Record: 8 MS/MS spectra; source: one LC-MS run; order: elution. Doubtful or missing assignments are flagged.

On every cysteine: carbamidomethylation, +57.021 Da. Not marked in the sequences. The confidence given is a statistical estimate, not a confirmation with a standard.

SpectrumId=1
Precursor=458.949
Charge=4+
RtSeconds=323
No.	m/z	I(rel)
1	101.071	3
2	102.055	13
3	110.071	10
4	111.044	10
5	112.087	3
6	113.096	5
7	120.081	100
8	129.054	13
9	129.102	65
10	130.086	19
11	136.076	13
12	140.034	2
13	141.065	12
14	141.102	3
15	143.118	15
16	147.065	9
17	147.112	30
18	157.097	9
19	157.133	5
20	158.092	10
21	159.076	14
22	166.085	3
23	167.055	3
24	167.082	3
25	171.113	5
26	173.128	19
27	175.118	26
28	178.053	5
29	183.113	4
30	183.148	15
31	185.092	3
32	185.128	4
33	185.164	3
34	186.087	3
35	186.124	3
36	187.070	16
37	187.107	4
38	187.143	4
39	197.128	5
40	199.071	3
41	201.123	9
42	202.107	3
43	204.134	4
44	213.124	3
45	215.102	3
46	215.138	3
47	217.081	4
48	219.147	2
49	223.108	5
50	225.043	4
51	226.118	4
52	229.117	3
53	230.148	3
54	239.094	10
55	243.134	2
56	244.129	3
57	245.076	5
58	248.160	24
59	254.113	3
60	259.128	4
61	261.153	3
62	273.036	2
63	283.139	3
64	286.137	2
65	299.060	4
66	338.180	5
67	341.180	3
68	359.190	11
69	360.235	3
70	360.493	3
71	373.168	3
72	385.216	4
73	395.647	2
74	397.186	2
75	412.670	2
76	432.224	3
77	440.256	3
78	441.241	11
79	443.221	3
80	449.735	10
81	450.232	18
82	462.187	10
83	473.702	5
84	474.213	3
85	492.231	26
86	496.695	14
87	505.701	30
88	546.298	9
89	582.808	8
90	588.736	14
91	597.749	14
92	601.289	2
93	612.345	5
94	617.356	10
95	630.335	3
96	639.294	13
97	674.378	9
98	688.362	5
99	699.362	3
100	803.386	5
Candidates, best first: {"GEVM[Oxidation]HSHESPSFDETK": 0.99}
Molecular formula: C76H113N21O30S
Explained intensity: 53%
Species: Dictyostelium discoideum
Order not fixed by the main ion series: G1-E2, M4-E8, P10-S11, D13-E14
What each peak is:
y1 147.11
y2 248.16
y4 492.23
y5 639.29
b2 187.07
b3 286.14
b8++ 462.19
b9++ 505.70
b11++ 597.75
y1-H2O 129.10
y1-NH3 130.09
y2-H2O 230.15
y3-H2O 359.19
y4-H2O 474.21
b9-H2O++ 496.70
b11-H2O++ 588.74
a2 159.08
internal-SP-CO 157.10
internal-SP-H2O 167.08
internal-SP 185.09
internal-ES-H2O 199.07
internal-EV-CO 201.12
internal-ES 217.08
internal-EV 229.12
internal-DE 245.08
E immonium 102.06
H immonium 110.07
F immonium 120.08

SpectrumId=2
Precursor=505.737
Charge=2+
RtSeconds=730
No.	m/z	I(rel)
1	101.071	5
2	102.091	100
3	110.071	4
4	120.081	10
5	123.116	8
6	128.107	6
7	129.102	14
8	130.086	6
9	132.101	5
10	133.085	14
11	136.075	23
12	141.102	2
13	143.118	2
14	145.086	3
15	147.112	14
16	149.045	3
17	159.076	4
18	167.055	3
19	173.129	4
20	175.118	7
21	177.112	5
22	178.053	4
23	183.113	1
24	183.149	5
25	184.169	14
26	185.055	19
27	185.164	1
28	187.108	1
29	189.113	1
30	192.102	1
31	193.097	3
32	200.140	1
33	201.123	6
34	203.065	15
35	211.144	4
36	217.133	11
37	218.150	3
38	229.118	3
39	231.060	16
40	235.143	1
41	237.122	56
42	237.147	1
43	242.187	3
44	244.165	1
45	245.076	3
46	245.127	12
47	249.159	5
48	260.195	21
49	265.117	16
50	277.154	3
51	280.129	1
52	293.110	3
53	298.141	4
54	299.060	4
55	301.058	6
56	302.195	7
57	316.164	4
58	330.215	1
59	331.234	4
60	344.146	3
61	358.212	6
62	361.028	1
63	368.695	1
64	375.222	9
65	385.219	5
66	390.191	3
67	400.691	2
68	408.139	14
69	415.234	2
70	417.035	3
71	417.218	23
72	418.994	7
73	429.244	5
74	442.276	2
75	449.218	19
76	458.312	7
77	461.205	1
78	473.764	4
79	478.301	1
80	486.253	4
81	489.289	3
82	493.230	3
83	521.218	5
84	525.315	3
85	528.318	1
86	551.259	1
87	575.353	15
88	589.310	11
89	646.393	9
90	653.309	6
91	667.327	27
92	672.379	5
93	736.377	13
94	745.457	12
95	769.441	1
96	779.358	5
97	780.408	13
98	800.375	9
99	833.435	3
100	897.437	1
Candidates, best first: {"DDLYEDLK": 0.55, "other": 0.45}
What each peak is:
y1 147.11
y2 260.20
y3 375.22
y5 667.33
y6 780.41
b2 231.06
b3 344.15
y1-H2O 129.10
y1-NH3 130.09
y2-H2O 242.19
y4-H2O 486.25
a2 203.07
Y immonium 136.08

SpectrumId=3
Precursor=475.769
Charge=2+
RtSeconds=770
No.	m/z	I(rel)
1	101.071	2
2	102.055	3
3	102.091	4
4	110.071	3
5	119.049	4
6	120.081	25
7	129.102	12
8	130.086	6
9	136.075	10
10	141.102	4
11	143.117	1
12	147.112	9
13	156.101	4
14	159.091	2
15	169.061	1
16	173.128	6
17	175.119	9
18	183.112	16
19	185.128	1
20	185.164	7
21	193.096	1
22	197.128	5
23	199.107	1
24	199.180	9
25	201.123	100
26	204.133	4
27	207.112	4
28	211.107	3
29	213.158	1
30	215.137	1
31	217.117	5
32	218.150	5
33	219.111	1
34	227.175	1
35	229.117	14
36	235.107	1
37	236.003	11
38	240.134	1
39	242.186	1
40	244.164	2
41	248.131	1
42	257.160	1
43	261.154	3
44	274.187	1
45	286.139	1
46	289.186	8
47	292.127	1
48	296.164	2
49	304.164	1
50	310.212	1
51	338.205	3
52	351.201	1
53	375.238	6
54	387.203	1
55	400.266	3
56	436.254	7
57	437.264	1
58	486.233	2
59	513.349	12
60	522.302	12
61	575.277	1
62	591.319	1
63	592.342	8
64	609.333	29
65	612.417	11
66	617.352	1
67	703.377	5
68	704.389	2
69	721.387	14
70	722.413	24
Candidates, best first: {"EVLSFTVR": 0.95}
Molecular formula: C43H71N11O13
Explained intensity: 52%
Species: Dictyostelium discoideum
Order not fixed by the main ion series: E1-V2
What each peak is:
y1 175.12
y2 274.19
y3 375.24
y4 522.30
y5 609.33
y6 722.41
b2 229.12
y2-NH3 257.16
y5-H2O 591.32
y5-H2O++ 296.16
b2-H2O 211.11
a1 102.06
a2 201.12
internal-VL-CO 185.16
internal-SF-CO 207.11
internal-VL 213.16
internal-SF 235.11
F immonium 120.08
Likely interfering peptide: DIEGVFAAK (2+), giving y1 147.11, y2 218.15, y3 289.19, y4 436.25, y6 592.34, y7 721.39

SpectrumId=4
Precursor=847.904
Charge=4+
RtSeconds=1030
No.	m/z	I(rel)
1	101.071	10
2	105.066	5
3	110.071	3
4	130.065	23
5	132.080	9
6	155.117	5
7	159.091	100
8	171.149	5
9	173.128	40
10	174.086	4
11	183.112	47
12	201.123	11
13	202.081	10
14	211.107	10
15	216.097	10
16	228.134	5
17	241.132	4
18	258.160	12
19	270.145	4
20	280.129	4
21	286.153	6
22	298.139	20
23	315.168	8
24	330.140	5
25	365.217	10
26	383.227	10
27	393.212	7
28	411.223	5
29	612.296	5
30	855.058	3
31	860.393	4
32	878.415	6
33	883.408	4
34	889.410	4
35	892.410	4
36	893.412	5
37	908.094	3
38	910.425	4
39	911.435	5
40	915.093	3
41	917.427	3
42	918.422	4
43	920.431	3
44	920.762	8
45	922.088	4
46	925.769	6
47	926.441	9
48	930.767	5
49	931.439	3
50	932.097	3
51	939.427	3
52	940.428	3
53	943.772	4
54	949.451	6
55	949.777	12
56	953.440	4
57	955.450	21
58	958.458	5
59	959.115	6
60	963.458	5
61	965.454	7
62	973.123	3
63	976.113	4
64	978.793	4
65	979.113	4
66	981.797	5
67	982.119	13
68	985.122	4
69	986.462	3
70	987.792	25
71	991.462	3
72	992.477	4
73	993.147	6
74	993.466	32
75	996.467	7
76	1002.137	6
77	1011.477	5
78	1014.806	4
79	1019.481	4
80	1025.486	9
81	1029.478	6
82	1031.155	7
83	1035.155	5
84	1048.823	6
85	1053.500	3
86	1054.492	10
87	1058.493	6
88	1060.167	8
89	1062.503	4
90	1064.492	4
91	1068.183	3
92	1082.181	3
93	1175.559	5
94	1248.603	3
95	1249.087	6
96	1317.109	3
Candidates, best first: no confident match

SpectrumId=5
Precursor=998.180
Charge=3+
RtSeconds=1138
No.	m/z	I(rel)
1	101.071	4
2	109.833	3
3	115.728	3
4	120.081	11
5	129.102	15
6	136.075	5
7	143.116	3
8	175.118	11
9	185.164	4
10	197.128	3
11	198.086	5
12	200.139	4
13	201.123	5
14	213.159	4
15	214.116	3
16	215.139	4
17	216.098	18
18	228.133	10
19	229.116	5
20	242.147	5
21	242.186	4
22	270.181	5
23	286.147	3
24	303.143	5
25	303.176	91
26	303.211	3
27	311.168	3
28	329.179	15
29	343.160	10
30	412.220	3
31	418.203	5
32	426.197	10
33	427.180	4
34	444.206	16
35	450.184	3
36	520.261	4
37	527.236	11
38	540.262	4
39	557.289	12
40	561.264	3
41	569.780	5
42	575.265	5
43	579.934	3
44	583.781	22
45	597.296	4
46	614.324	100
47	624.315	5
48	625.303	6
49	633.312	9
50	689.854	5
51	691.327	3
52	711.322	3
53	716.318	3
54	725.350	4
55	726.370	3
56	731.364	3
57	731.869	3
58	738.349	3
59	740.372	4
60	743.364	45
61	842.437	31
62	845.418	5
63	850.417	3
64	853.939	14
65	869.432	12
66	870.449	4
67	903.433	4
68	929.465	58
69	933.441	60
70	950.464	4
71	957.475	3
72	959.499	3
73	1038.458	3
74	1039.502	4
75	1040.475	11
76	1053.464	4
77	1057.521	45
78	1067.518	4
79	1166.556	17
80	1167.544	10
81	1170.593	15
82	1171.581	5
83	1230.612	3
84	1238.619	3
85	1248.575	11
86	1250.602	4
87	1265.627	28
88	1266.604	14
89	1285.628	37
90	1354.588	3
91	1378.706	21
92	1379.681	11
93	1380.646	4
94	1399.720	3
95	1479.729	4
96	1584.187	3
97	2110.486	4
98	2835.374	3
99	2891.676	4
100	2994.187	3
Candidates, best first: none found

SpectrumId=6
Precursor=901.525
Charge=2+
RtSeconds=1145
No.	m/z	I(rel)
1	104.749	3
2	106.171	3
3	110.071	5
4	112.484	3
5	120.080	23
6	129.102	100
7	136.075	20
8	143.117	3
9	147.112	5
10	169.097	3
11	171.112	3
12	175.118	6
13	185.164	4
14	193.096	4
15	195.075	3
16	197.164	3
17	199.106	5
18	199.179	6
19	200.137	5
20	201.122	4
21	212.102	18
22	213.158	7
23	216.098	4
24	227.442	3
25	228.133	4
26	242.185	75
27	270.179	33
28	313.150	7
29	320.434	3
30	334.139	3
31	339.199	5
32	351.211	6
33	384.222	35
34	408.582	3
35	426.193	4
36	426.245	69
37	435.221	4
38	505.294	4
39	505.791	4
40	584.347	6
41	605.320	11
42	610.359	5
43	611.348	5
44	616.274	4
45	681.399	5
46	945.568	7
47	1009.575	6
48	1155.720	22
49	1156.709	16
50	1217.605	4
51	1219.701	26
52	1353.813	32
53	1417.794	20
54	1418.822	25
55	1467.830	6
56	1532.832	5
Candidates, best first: unidentified

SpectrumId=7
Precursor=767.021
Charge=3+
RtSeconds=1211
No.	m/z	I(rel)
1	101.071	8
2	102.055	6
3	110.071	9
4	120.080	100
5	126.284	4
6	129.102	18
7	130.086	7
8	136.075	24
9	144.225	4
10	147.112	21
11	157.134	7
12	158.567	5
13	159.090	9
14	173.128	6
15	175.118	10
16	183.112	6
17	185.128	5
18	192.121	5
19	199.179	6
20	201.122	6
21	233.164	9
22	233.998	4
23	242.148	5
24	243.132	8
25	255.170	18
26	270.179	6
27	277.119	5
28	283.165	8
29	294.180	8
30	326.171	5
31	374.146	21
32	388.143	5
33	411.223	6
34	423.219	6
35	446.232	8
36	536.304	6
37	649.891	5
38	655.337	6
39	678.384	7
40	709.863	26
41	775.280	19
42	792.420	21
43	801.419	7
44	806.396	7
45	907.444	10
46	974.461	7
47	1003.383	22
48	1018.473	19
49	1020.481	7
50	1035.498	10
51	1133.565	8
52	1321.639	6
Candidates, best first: no peptide assigned

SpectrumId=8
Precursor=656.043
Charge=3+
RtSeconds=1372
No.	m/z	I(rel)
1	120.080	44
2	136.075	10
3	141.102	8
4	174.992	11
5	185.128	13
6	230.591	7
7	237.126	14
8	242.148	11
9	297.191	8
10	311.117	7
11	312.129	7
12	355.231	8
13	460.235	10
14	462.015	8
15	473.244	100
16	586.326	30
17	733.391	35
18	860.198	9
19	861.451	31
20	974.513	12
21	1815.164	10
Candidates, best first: {"ALLEAGLPAGVIQFLPGSGR": 0.90}
Molecular formula: C90H148N24O25
Explained intensity: 71%
Species: Dictyostelium discoideum
Order not fixed by the main ion series: A1-L2, L3-I12, P16-R20
What each peak is:
y5 473.24
y5++ 237.13
y6 586.33
y7 733.39
y8 861.45
b2 185.13
internal-IQ 242.15
F immonium 120.08

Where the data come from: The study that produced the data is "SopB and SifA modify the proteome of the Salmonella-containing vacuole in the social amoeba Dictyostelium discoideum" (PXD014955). Organisms in this study: Dictyostelium discoideum and Salmonella enterica subsp. enterica serovar Typhimurium str. 14028S. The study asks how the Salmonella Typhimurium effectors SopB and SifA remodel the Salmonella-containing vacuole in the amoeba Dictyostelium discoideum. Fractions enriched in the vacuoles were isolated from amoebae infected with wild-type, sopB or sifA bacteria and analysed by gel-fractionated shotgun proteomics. The sample: fraction: gel slice 3. Digestion: trypsin. Fragment spectra were generated by HCD and measured on Q Exactive.